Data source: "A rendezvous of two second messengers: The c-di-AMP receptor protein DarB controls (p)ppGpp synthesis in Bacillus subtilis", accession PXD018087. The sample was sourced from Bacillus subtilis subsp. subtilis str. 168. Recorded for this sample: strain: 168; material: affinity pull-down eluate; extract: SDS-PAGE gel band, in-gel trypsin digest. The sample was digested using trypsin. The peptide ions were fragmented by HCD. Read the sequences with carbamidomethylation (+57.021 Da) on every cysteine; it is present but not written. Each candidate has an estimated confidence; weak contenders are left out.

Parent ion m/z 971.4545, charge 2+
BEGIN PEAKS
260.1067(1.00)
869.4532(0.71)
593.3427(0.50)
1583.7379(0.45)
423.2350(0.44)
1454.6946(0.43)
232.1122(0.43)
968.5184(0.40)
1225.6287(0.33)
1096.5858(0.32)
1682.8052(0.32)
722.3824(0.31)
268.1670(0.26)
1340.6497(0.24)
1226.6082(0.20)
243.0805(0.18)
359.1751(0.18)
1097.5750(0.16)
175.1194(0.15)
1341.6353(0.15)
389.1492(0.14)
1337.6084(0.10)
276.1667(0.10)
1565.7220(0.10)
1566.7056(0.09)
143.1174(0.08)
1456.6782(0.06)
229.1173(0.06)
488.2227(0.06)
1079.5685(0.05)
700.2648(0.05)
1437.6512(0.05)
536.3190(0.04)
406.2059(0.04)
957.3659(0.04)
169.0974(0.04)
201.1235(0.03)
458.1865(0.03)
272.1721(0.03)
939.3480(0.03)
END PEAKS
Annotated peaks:
175.12 y1+ +R
276.17 y2+ +T
423.24 y3+ +F
536.32 y4+ +I
593.34 y5+ +G
722.38 y6+ +E
869.45 y7+ +F
968.52 y8+ +V
1096.59 y9+ +Q
1225.63 y10+ +E
1340.65 y11+ +D
1454.69 y12+ +N
1583.74 y13+ +E
1682.81 y14+ +V
260.11 b2+ +VC
359.18 b3+ +V
488.22 b4+ +E
406.21 y3-NH3+
1565.72 y13-H2O+
1566.71 y13-NH3+
700.26 b6-NH3+
957.37 b8-NH3+
232.11 a2+
201.12 int. VE-CO
229.12 int. VE
389.15 int. CVE
458.19 int. VEND
ID: VCVENDEQVFEGIFTR
Estimated confidence: 99%
Could also be: none in contention
Explained intensity: 83%
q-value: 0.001
Species: Bacillus subtilis
Order not shown by the fragments: V1-C2